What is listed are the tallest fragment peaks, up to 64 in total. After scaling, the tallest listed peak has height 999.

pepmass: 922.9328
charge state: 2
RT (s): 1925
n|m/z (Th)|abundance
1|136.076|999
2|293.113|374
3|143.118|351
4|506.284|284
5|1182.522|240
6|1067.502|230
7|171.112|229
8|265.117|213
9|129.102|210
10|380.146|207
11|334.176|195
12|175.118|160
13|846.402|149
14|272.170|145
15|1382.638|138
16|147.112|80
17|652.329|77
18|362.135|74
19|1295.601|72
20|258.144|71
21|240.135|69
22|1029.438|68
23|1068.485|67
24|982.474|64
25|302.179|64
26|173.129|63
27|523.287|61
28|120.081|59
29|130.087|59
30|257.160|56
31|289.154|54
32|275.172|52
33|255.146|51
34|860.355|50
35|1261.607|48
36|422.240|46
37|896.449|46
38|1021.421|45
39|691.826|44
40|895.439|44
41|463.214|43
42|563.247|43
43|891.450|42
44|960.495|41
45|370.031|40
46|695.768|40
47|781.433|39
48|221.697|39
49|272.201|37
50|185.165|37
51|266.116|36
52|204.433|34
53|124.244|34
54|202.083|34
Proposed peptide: AVYESLDGDDKETFQK [secure]
Modified residues: none; Precursor error: +1.9 ppm; Backbone bonds with an ion: 12 of 15; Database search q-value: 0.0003; Observed mass: 1843.851 Da; Order not fixed by the main ion series: A1-V2, G8-D9, D10-K11
Peak labels: y1 +K 147.112; y2 +Q 275.172; y3 +F 422.240; y4 +T 523.287; y5 +E 652.329; y7 +DK 895.439; y9 +GD 1067.502; y10 +D 1182.522; y11 +L 1295.601; y12 +S 1382.638; y12 2+ 691.826; b2 +AV 171.112; b3 +Y 334.176; b4 +E 463.214; y1-H2O 129.102; y1-NH3 130.087; y2-H2O 257.160; y2-NH3 258.144; a2 143.118; internal YE-CO 265.117; internal YE 293.113; internal YES-H2O 362.135; internal YES 380.146; F immonium 120.081; Y immonium 136.076; y7 isotope 896.449

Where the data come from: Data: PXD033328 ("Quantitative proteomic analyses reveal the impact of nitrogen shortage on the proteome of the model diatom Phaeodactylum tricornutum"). The specimen is from Phaeodactylum tricornutum. Sample details: strain: Pt1 CCMP2561; material: cells; time: 7 days. The digesting enzyme was trypsin. How were the spectra acquired? On Q Exactive HF, using HCD.